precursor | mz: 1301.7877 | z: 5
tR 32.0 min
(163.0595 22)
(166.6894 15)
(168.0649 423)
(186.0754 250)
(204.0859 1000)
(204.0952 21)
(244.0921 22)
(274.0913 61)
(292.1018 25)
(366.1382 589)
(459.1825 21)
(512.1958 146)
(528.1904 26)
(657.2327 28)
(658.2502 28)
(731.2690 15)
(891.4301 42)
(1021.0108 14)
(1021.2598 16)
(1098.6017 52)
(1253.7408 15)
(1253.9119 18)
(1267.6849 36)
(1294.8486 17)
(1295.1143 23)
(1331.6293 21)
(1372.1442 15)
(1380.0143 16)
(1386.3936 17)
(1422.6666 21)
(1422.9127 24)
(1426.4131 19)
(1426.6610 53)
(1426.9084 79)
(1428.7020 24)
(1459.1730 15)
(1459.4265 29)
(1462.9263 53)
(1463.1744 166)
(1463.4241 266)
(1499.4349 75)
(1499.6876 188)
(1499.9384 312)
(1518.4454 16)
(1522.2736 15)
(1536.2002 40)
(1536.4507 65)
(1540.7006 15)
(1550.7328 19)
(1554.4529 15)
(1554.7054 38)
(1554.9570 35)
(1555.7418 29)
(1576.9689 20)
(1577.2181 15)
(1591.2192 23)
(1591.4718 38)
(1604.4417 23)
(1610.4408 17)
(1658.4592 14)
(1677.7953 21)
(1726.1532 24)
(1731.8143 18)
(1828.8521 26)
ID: none found
Measured neutral mass: 6503.902 Da

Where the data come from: Digested with trypsin. Tandem mass spectra were obtained by HCD.